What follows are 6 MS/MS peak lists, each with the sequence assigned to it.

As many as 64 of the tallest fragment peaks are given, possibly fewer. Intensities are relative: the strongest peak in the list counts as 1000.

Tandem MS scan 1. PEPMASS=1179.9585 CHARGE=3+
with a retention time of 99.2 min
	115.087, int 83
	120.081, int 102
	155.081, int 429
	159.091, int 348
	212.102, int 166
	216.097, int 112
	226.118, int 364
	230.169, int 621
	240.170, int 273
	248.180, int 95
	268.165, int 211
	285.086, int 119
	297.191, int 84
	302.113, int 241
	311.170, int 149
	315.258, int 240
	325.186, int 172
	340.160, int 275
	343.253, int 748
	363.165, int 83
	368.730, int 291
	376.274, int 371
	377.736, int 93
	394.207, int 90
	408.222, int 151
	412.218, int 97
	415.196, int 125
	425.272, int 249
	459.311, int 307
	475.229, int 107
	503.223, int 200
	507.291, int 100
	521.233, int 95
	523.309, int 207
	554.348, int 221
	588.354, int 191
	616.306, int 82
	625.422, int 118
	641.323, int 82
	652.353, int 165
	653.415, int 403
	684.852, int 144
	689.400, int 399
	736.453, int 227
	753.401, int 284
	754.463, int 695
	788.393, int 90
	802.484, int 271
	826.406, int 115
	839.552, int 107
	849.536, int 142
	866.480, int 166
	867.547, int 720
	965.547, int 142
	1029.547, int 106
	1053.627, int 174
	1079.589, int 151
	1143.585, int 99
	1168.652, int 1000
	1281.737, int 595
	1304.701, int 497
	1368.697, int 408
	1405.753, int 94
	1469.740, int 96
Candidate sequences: {"[TMT6plex]-LPNVTIWDLPGIGTTNFTPQNYLTEM[Oxidation]K[TMT6plex]": "99%"}
Assignments: y1 = 376.274, y2 = 523.309, y3 = 652.353, y4 = 753.401, y5 = 866.480, y6 = 1029.547, y7 = 1143.585, y9 = 1368.697, y9^2 = 684.852, y10 = 1469.740, b1 = 343.253, b3 = 554.348, b4 = 653.415, b5 = 754.463, b6 = 867.547, b7 = 1053.627, b8 = 1168.652, b9 = 1281.737, y2-CH4SO = 459.311, y3-CH4SO = 588.354, y4-CH4SO = 689.400, y5-CH4SO = 802.484, y6-CH4SO = 965.547, y7-CH4SO = 1079.589, y9-CH4SO = 1304.701, y10-CH4SO = 1405.753, b5-H2O = 736.453, b6-H2O = 849.536, a1 = 315.258, a4 = 625.422, a6 = 839.552, int PG = 155.081, int PN = 212.102, int TN = 216.097, int PQ = 226.118, int LPG = 268.165, int WD = 302.113, int PNV = 311.170, int PGIG = 325.186, int PQN = 340.160, int TNF = 363.165, int PNVT = 412.218, int IWD = 415.196, int PQNY = 503.223, int PQNYL = 616.306, imm F = 120.081, imm W = 159.091, tag ion = 230.169

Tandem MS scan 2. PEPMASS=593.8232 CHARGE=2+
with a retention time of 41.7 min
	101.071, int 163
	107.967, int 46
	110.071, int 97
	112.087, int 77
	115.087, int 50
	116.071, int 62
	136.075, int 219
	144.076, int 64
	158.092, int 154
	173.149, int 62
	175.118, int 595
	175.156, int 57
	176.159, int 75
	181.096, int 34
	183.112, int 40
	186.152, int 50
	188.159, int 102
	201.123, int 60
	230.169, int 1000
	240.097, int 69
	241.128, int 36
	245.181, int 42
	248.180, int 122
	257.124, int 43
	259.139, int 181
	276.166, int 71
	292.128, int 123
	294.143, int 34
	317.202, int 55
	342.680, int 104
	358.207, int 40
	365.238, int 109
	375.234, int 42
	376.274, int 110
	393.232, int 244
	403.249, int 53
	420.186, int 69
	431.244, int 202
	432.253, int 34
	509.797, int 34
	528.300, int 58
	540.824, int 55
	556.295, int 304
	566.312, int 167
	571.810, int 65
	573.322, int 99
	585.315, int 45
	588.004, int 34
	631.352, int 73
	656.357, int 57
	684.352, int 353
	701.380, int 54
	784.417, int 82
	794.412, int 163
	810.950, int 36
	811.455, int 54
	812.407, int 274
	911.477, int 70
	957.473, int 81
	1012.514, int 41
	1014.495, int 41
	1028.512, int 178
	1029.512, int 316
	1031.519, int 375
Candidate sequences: {"[TMT6plex]-YYQQVTR": "99%"}
Assignments: y1 = 175.118, y2 = 276.166, y3 = 375.234, y5 = 631.352, y6 = 794.412, b1 = 393.232, b2 = 556.295, b3 = 684.352, b4 = 812.407, b5 = 911.477, y1-NH3 = 158.092, y2-NH3 = 259.139, y3-NH3 = 358.207, a1 = 365.238, a2 = 528.300, a3 = 656.357, a4 = 784.417, precursor-NH3^2 = 585.315, int YQQ = 420.186, imm Q = 101.071, imm R-NH3 = 112.087, imm Y = 136.075, tag ion = 230.169

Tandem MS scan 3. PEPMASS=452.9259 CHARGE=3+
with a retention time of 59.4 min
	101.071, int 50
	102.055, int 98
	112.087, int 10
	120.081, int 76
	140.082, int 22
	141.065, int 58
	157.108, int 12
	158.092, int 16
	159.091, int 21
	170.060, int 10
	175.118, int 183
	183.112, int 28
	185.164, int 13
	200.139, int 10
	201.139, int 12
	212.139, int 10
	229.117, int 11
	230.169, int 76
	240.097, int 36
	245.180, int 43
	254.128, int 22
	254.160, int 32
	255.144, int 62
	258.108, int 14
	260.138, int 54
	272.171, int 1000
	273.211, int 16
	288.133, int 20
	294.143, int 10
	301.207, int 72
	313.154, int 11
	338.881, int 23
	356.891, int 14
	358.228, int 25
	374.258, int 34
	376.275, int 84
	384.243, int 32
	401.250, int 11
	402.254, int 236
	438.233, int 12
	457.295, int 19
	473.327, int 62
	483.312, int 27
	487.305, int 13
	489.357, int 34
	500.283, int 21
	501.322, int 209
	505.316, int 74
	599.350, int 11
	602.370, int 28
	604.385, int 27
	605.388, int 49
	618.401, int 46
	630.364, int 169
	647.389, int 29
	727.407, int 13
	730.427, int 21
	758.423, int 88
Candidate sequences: {"[TMT6plex]-ATVEQVLDPR": "99%"}
Assignments: y1 = 175.118, y2 = 272.171, y4 = 500.283, y5 = 599.350, y6 = 727.407, b1 = 301.207, b2 = 402.254, b3 = 501.322, b4 = 630.364, b5 = 758.423, y1-H2O = 157.108, y1-NH3 = 158.092, y2-H2O = 254.160, y2-NH3 = 255.144, b2-H2O = 384.243, b3-H2O = 483.312, a1 = 273.211, a2 = 374.258, a3 = 473.327, a4 = 602.370, a5 = 730.427, int VE = 229.117, int EQ-H2O = 240.097, int EQ = 258.108, imm Q = 101.071, imm E = 102.055, imm R-NH3 = 112.087, tag ion = 230.169

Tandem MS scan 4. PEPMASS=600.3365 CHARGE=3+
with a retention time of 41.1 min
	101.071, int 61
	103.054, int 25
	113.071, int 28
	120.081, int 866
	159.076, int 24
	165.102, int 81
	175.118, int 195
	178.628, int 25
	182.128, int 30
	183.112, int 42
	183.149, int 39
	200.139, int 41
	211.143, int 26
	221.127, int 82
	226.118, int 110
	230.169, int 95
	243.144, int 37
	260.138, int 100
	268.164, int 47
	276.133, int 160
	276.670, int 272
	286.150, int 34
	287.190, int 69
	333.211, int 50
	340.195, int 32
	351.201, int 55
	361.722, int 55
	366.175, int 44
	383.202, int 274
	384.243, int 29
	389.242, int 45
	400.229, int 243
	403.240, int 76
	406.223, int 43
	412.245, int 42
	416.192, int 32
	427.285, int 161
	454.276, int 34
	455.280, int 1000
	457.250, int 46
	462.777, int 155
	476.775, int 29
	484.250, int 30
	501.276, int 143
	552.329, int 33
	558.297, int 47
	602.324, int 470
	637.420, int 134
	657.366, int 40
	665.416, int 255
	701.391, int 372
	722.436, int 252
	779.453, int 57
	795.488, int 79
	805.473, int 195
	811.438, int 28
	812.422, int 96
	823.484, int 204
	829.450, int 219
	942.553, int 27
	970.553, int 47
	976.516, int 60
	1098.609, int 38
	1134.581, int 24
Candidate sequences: {"[TMT6plex]-GPAPLGTFQVTTPQR": "99%"}
Assignments: y1 = 175.118, y3 = 400.229, y4 = 501.276, y5 = 602.324, y6 = 701.391, y6^2 = 351.201, y7 = 829.450, y8 = 976.516, y10 = 1134.581, b1 = 287.190, b2 = 384.243, b3 = 455.280, b4 = 552.329, b5 = 665.416, b6 = 722.436, b7 = 823.484, b8 = 970.553, b9 = 1098.609, y2-NH3 = 286.150, y3-NH3 = 383.202, y4-NH3 = 484.250, y7-H2O = 811.438, y7-NH3 = 812.422, y7-H2O^2 = 406.223, b7-H2O = 805.473, a3 = 427.285, a5 = 637.420, a7 = 795.488, a8 = 942.553, int GT = 159.076, int PL-CO = 183.149, int PL = 211.143, int PQ = 226.118, int PLG = 268.164, int FQ = 276.133, imm Q = 101.071, imm F = 120.081, tag ion = 230.169

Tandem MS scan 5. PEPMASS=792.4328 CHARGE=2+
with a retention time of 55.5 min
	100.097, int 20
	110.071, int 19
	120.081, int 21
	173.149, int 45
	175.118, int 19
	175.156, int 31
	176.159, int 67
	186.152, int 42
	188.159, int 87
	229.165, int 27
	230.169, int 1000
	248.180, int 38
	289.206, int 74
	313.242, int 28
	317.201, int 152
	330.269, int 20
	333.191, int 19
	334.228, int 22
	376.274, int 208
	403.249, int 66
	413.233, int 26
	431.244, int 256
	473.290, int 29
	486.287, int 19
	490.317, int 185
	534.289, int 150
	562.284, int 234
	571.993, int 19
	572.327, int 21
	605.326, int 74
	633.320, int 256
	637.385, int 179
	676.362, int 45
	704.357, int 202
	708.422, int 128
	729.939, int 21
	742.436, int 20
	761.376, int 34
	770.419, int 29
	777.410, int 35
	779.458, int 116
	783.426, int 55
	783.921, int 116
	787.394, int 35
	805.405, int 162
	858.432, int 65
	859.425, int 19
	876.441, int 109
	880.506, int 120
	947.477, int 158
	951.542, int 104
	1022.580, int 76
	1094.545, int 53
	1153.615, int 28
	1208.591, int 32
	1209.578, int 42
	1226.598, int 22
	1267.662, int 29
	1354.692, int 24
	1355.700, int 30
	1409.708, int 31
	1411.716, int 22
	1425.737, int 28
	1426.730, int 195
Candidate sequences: {"[TMT6plex]-SNMAATAAFNK[TMT6plex]": "99%"}
Assignments: y1 = 376.274, y2 = 490.317, y3 = 637.385, y4 = 708.422, y5 = 779.458, y6 = 880.506, y7 = 951.542, y8 = 1022.580, y9 = 1153.615, y10 = 1267.662, b1 = 317.201, b2 = 431.244, b3 = 562.284, b4 = 633.320, b5 = 704.357, b6 = 805.405, b7 = 876.441, b8 = 947.477, b9 = 1094.545, b10 = 1208.591, y2-NH3 = 473.290, b2-H2O = 413.233, b6-H2O = 787.394, b7-H2O = 858.432, a1 = 289.206, a2 = 403.249, a3 = 534.289, a4 = 605.326, a5 = 676.362, a6 = 777.410, precursor-H2O^2 = 783.426, precursor-NH3^2 = 783.921, imm F = 120.081, tag ion = 230.169

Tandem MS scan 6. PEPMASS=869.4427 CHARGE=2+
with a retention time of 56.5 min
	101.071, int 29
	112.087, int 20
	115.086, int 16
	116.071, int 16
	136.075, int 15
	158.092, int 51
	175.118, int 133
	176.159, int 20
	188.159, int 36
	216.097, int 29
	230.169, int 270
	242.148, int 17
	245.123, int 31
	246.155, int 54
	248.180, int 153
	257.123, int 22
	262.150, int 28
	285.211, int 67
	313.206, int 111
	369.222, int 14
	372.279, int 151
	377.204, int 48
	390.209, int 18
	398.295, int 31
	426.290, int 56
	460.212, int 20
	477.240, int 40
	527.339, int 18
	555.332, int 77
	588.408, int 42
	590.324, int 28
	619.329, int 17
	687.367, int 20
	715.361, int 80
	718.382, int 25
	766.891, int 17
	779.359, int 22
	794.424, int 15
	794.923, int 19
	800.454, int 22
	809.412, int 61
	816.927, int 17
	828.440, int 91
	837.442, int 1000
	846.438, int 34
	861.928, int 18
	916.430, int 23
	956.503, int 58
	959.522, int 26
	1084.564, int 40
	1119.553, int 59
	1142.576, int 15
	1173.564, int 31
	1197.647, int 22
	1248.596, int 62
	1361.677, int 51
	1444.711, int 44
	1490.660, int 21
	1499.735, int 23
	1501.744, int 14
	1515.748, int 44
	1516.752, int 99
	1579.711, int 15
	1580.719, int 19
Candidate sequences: {"[TMT6plex]-M[Oxidation]IEC[Carbamidomethyl]IQQLSQSR": "99%"}
Assignments: y1 = 175.118, y2 = 262.150, y3 = 390.209, y4 = 477.240, y5 = 590.324, y6 = 718.382, y7 = 846.438, y8 = 959.522, y9 = 1119.553, y10 = 1248.596, y11 = 1361.677, b1 = 377.204, b3 = 619.329, b4 = 779.359, y1-NH3 = 158.092, y2-NH3 = 245.123, y4-NH3 = 460.212, b2-CH4SO = 426.290, b3-CH4SO = 555.332, b4-CH4SO = 715.361, b5-CH4SO = 828.440, b6-CH4SO = 956.503, b7-CH4SO = 1084.564, b8-CH4SO = 1197.647, precursor-CH4SO^2 = 837.442, imm Q = 101.071, imm R-NH3 = 112.087, tag ion = 230.169

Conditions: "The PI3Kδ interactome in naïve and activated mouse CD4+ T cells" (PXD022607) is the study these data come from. Sample species: Mus musculus. Peptides were produced with trypsin as the protease. These are HCD spectra acquired on Q Exactive Plus.